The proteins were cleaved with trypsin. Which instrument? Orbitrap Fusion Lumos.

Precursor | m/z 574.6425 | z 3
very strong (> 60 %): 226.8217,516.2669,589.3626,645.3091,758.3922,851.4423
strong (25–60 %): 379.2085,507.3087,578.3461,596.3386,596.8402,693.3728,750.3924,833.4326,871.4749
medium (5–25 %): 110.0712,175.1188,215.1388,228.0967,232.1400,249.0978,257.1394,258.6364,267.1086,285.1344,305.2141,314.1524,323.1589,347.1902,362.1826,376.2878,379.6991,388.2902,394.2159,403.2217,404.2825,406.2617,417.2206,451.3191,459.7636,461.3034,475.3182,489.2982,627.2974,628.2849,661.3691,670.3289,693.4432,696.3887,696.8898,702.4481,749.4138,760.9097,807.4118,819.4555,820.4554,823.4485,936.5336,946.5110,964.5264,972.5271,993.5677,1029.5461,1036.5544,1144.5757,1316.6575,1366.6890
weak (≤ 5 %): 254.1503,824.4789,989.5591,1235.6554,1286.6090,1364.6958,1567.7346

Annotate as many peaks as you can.
y1 = 175.1188 | y2 = 232.1400 | y3 = 379.2085 | y4 = 516.2669 | y4^2 = 258.6364 | y5 = 645.3091 | y5^2 = 323.1589 | y6 = 758.3922 | y6^2 = 379.6991 | y7 = 871.4749 | y8 = 972.5271 | y9 = 1029.5461 | y10 = 1144.5757 | y12 = 1316.6575 | b1 = 406.2617 | b2 = 507.3087 | b3 = 578.3461 | b4 = 693.3728 | b5 = 750.3924 | b6 = 851.4423 | b7 = 964.5264 | y3-17 = 362.1826 | y5-18 = 627.2974 | y5-17 = 628.2849 | y5-18^2 = 314.1524 | b2-18 = 489.2982 | b6-18 = 833.4326 | b7-18 = 946.5110 | a6 = 823.4485 | a7 = 936.5336 | internal TL = 215.1388 | internal EH-18 = 249.0978 | internal HF-28 = 257.1394 | internal EH = 267.1086 | internal HF = 285.1344 | immonium H = 110.0712 | intact tag = 305.2141

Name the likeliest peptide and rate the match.
[TMTpro]-TTADGTLIEHFGR
Confidence: confident, 99%
Not ruled out: none found